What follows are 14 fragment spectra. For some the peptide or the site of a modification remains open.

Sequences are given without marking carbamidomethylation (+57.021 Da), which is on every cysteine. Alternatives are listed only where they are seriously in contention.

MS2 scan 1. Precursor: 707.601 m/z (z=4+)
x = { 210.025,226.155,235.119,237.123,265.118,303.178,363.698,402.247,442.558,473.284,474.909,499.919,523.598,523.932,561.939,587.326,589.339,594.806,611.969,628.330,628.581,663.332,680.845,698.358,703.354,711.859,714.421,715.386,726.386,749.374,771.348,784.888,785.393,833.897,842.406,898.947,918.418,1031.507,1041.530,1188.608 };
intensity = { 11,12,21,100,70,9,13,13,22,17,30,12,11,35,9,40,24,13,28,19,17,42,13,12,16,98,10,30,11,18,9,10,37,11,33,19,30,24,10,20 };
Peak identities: 587.33 y5, 842.41 y15(2+), 918.42 b8, 715.39 y6, 1031.51 b9, 628.33 y11-18(2+), 898.95 y16(2+), 749.37 y13(2+), 473.28 y4, 402.25 y3, 680.85 y12(2+), 499.92 y13(3+), 698.36 y6-17, 833.90 y15-17(2+), 523.60 y14(3+), 784.89 y14(2+), 714.42 int PKVEFL, 771.35 b7, 561.94 y15(3+), 303.18 y2
ID: SDDPKVEFLLN(deam)AHSSKDEVQNAVQR, almost certain, 99%
Mods: deamidation on N11 | Elemental formula: C120H191N35O44 | Monoisotopic mass: 2826.3784 Da | Matched intensity: 36% | Backbone bonds with an ion: 12 of 24 | Protein: Collagen alpha-3(VI) chain (COL6A3, P12111)

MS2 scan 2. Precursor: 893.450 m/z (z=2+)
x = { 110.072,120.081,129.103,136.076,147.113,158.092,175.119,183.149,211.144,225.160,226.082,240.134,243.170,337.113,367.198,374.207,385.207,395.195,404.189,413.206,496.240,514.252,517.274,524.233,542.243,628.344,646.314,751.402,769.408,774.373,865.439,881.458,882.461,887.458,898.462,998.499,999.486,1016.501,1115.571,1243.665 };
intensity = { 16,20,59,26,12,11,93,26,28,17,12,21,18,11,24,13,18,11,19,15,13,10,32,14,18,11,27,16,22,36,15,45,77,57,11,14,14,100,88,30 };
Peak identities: 1016.50 y8, 175.12 y1, 1115.57 y9, 887.46 y7, 774.37 y6, 517.27 y4, 1243.67 y10, 646.31 y5, 404.19 y3, 998.50 y8-18, 158.09 y1-17
ID: (ac)-RTNEKVELQELNDR, highly likely, 90%
Mods: acetylation on the N-terminus | Elemental formula: C73H124N24O28 | Monoisotopic mass: 1784.9017 Da | Matched intensity: 45% | Backbone bonds with an ion: 9 of 13

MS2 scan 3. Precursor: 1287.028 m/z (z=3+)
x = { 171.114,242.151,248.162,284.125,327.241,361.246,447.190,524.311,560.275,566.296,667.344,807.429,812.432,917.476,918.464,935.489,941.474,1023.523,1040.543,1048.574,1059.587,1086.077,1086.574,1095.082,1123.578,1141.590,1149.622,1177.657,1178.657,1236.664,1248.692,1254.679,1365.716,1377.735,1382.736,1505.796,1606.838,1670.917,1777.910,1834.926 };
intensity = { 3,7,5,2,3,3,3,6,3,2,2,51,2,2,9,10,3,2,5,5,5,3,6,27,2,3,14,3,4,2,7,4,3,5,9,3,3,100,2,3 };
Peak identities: 1670.92 b15, 807.43 y7, 1095.08 y21(2+), 1149.62 y10, 935.49 y8, 918.46 y8-17, 242.15 int LQ, 1248.69 y11, 1086.57 y21-17(2+), 524.31 y4, 248.16 y2, 1048.57 y9, 1377.74 y12, 361.25 y3, 447.19 int PGEY, 1086.08 y21-18(2+), 171.11 int LG, 1505.80 y13, 1834.93 y17, 1606.84 y14, 560.28 int PGEYI, 917.48 y8-18, 284.13 int PGE, 1777.91 y16
ID: VKSVQ(deam)VKLGDSWDVKLGALGGNTQEVTLQPGEYITK, highly likely, 85%; or VKSVQVKLGDSWDVKLGALGGNTQEVTLQPGEYITK selected as M+1, less likely, 5%
Mods: deamidation on Q5 | Elemental formula: C172H280N44O56 | Monoisotopic mass: 3858.0415 Da | Matched intensity: 84% | Backbone bonds with an ion: 14 of 35 | Protein: Pancreatic adenocarcinoma up-regulated factor (ZG16B, Q96DA0)

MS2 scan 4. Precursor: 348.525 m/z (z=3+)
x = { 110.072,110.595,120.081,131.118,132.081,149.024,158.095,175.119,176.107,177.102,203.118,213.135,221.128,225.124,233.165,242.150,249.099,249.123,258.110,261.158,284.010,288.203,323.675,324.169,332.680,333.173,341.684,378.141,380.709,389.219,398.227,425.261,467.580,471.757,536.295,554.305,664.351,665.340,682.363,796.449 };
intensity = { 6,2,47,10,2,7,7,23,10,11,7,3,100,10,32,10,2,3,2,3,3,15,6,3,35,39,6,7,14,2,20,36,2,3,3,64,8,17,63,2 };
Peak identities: 221.13 a2, 554.31 y4, 682.36 y5, 120.08 F immonium, 333.17 y5-17(2+), 425.26 y3, 332.68 y5-18(2+), 233.17 int FI-28, 175.12 y1, 398.23 y6(2+), 665.34 y5-17, 288.20 y2, 242.15 int IQ, 664.35 y5-18, 341.68 y5(2+), 110.07 H immonium, 249.12 b2, 536.30 y4-18, 471.76 y7(2+), 213.14 y3(2+), 261.16 int FI, 258.11 int QE, 389.22 y6-18(2+)
ID: TFIQEHLR, almost certain, 99%
Mods: none | Elemental formula: C47H74N14O13 | Monoisotopic mass: 1042.5560 Da | Matched intensity: 84% | Backbone bonds with an ion: 7 of 7 | Protein: CD151 antigen (CD151, P48509)

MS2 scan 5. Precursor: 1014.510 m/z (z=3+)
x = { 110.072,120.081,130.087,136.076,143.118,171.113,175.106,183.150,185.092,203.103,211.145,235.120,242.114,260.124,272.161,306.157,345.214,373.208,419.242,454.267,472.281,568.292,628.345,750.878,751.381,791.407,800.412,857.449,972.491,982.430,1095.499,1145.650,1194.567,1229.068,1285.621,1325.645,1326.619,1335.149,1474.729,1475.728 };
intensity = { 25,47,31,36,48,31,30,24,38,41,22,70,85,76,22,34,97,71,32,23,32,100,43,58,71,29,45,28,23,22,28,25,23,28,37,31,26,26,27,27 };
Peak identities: 568.29 y5, 345.21 a4, 242.11 b3-18, 260.12 b3, 373.21 b4, 235.12 int PH, 143.12 int GI-28, 203.10 b2, 185.09 b2-18, 1285.62 y24(2+), 136.08 Y immonium, 306.16 int PHA, 472.28 b5, 419.24 int ALPH, 171.11 int GI, 175.11 a2, 1229.07 y23(2+), 1475.73 y13 isotope, 1474.73 y13, 1326.62 y25-17(2+), 1335.15 y25(2+), 110.07 H immonium, 183.15 int PI-28, 972.49 y9, 454.27 b5-18, 211.15 int PI, 272.16 int TGI
ID: TTGIVLDSGDGVTHN(deam)VPIYEGYALPHAIM, more likely than not, 80%; or TTGIVLDSGDGVTHNVPIYEGYALPHAIM selected as M+1, less likely, 10%

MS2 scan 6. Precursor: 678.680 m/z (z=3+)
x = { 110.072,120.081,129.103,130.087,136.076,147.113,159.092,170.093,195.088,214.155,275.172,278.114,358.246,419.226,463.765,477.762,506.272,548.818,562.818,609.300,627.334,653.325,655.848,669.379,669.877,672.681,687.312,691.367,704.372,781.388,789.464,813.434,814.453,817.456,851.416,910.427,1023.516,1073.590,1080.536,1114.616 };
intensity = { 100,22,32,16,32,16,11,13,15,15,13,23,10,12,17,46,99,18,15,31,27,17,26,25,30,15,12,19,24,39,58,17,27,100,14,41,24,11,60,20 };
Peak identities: 817.46 b7, 110.07 H immonium, 506.27 b9(2+), 1080.54 y12, 789.46 a7, 477.76 b8(2+), 910.43 y10, 781.39 y9, 129.10 y1-18, 136.08 Y immonium, 609.30 y13(2+), 627.33 b11(2+), 655.85 b12(2+), 1023.52 y11, 704.37 b6, 120.08 F immonium, 691.37 b13(2+), 653.33 y7, 147.11 y1, 130.09 y1-17, 672.68 precursor-18(3+), 195.09 int HG, 562.82 b10(2+), 275.17 y3, 419.23 y5
ID: RYPSLSLHGIEGAFSGSGAK, highly likely, 90%
Mods: none | Elemental formula: C90H140N26O28 | Monoisotopic mass: 2033.0330 Da | Matched intensity: 77% | Backbone bonds with an ion: 11 of 19 | Protein: Cytosolic non-specific dipeptidase (CNDP2, Q96KP4)

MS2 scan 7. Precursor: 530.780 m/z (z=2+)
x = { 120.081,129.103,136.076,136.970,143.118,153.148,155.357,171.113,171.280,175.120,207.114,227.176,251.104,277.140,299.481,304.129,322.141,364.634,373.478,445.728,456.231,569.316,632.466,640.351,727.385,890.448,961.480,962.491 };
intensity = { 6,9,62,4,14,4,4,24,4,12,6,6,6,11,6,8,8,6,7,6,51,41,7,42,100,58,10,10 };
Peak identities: 727.39 y7, 136.08 Y immonium, 890.45 y8, 456.23 y4, 640.35 y6, 569.32 y5, 171.11 b2, 143.12 a2, 175.12 y1, 962.49 y9 isotope, 961.48 y9, 304.13 int AYS-18, 322.14 int AYS, 445.73 y8(2+), 251.10 int YS
ID: VAYSALGSHR, almost certain, 99%
Mods: none | Elemental formula: C46H73N15O14 | Monoisotopic mass: 1059.5461 Da | Matched intensity: 85% | Backbone bonds with an ion: 7 of 9

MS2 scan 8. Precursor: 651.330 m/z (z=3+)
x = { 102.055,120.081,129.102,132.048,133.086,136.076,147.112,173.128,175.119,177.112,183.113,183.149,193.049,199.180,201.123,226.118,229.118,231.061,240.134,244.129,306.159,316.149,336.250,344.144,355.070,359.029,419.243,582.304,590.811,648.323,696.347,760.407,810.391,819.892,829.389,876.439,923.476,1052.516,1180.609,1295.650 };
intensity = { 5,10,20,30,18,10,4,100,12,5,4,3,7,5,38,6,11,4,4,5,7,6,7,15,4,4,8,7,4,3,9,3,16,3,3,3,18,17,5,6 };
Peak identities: 173.13 a2, 201.12 b2, 923.48 y7, 1052.52 y8, 810.39 y6, 344.14 int LDD, 175.12 y1, 229.12 int LD, 136.08 Y immonium, 696.35 y5, 419.24 y3, 582.30 y4, 306.16 y2, 1295.65 y10, 1180.61 y9, 244.13 int DK, 102.06 E immonium, 590.81 y9(2+), 183.11 b2-18, 231.06 int DD, 876.44 y14(2+), 819.89 y13(2+), 648.32 y10(2+)
ID: SLLDDLDKELNNYIMR, almost certain, 99%
Mods: none | Elemental formula: C84H138N22O29S | Monoisotopic mass: 1950.9721 Da | Matched intensity: 69% | Backbone bonds with an ion: 12 of 15 | Protein: Nucleolar protein 58 (NOP58, Q9Y2X3)

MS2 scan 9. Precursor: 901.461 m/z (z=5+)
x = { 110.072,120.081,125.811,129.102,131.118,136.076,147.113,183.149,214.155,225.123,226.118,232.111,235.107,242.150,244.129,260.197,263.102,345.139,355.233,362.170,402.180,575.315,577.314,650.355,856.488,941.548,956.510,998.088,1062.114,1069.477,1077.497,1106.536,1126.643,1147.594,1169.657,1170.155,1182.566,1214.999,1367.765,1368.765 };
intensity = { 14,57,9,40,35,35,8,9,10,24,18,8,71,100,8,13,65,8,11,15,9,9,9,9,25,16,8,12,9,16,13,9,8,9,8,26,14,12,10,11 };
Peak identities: 242.15 b2, 120.08 F immonium, 225.12 b2-17, 110.07 H immonium, 1182.57 b10-18, 260.20 y2, 355.23 b3, 214.16 a2, 575.32 y5-17, 402.18 int IQC
ID: LQIQCVVEDDKVGTDLLEEEITKFEEHVQSVDIAAFNKI selected as M+1, about even, 60%

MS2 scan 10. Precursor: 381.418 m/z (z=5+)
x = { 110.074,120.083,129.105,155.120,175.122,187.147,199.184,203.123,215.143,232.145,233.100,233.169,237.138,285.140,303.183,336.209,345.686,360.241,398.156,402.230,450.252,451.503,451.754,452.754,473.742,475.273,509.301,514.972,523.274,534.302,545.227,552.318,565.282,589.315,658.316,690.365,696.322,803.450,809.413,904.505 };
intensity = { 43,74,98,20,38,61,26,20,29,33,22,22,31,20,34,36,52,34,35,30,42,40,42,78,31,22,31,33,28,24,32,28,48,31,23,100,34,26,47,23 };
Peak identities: 690.37 y6, 452.75 y8(2+), 345.69 y6(2+), 175.12 y1, 360.24 y3, 232.15 y2, 589.32 y5, 509.30 y9(2+), 402.23 y7(2+), 803.45 y7, 904.51 y8, 475.27 y4
ID: (carb)-KSTGKVNKITITNDKGR, highly likely, 90%
Mods: carbamylation on the N-terminus | Elemental formula: C79H143N27O27 | Monoisotopic mass: 1902.0647 Da | Matched intensity: 33% | Backbone bonds with an ion: 9 of 16 | Protein: Heat shock 70 kDa protein 1-like (HSPA1L, P34931)

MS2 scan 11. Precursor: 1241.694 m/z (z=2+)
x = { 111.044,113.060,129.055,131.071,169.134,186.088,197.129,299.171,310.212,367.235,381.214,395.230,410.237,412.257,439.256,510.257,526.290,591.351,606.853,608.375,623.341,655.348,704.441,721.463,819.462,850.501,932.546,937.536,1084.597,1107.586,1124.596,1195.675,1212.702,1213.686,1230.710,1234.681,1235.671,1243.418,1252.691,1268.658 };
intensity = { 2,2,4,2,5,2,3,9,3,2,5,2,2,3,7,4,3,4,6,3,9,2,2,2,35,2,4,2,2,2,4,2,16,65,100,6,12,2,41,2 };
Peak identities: 1213.69 y11-18, 819.46 y7, 623.34 y5, 439.26 int PVLE, 1234.68 b11-17, 381.21 y3, 932.55 y8, 510.26 y4, 310.21 int LPV, 526.29 int PVLES
ID: EKAKPALEDLRQ(deam)GLLPVLESFK, less likely, 25%; or EKAKPALEDLRQGLLPVLESFK selected as M+1, less likely, 15%; or EKAKPALEDLR(cit)QGLLPVLESFK, less likely, 15%

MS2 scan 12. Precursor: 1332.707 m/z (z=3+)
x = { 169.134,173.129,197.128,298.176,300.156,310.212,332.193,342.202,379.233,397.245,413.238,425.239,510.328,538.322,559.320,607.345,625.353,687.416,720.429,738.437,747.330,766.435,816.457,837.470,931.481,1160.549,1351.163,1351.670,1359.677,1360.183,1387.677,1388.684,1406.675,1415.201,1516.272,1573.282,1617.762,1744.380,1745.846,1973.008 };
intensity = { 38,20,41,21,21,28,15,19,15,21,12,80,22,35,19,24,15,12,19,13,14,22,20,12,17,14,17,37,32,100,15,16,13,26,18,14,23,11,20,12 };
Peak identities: 1360.18 y24(2+) isotope, 425.24 int PVLD, 197.13 int PV, 169.13 int PV-28, 1351.67 y24-17(2+) isotope, 538.32 int PVLDL, 1359.68 y24(2+), 310.21 int LPV, 1415.20 y25-17(2+), 607.35 b6-18, 1617.76 y14, 510.33 b5, 298.18 b3, 300.16 int IDA, 397.25 b4, 1745.85 y15, 816.46 y7, 173.13 a2, 559.32 y5, 720.43 b7-18, 342.20 int LDL, 931.48 y8, 1351.16 y24-17(2+), 1388.68 y12 isotope, 379.23 b4-18, 1387.68 y12, 625.35 b6, 332.19 y3, 1573.28 y28(2+), 1160.55 y10, 738.44 b7, 413.24 int LIDA, 687.42 y6
ID: SLPVLDLIDAIQPGSINYDLLKTENLNDDEKLNNAK, highly likely, 90%
Mods: none | Elemental formula: C175H287N45O61 | Monoisotopic mass: 3995.0739 Da | Matched intensity: 89% | Backbone bonds with an ion: 16 of 35 | Protein: Plastin-2 (LCP1, P13796)

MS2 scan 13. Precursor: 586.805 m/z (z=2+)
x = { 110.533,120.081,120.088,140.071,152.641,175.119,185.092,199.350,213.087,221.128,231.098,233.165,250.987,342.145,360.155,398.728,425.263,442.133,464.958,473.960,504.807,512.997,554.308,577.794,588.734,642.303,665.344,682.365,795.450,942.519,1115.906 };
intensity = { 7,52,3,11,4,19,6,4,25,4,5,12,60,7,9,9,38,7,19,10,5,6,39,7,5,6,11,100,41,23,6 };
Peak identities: 682.37 y5, 120.08 F immonium, 795.45 y6, 554.31 y4, 425.26 y3, 213.09 b2-18, 942.52 y7, 175.12 y1, 665.34 y5-17, 360.16 b3-18, 231.10 b2
ID: ETFIQEHLR, almost certain, 99%
Mods: none | Elemental formula: C52H81N15O16 | Monoisotopic mass: 1171.5986 Da | Matched intensity: 65% | Backbone bonds with an ion: 6 of 8 | Protein: CD151 antigen (CD151, P48509)

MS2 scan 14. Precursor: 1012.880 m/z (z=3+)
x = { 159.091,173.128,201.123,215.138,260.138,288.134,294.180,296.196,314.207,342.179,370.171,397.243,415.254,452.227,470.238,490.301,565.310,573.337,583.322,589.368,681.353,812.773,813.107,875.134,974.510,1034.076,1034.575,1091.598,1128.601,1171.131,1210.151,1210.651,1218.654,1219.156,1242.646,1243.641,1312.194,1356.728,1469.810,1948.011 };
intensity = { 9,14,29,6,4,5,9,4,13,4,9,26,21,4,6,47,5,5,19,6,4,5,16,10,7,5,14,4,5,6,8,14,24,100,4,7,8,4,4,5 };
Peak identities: 490.30 y4, 201.12 b2, 397.24 b4-18, 1218.65 y23(2+), 415.25 b4, 583.32 b5-18, 173.13 a2, 1210.65 y23-17(2+) isotope, 314.21 b3, 294.18 y2, 370.17 int PGTN, 159.09 W immonium, 1210.15 y23-17(2+), 215.14 int LT, 589.37 y5, 1034.08 y19(2+), 288.13 int TW, 1128.60 y10, 296.20 b3-18, 260.14 int TW-28, 1242.65 y11, 452.23 int LNSH
ID: TVLTWPGTNPTLSSILLNSHTDVVPVFK, highly likely, 90%
Mods: none | Elemental formula: C140H222N34O41 | Monoisotopic mass: 3035.6332 Da | Matched intensity: 57% | Backbone bonds with an ion: 10 of 27 | Protein: Aminoacylase-1 (ACY1, Q03154)

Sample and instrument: This one is from Homo sapiens. Precursors were fragmented using HCD.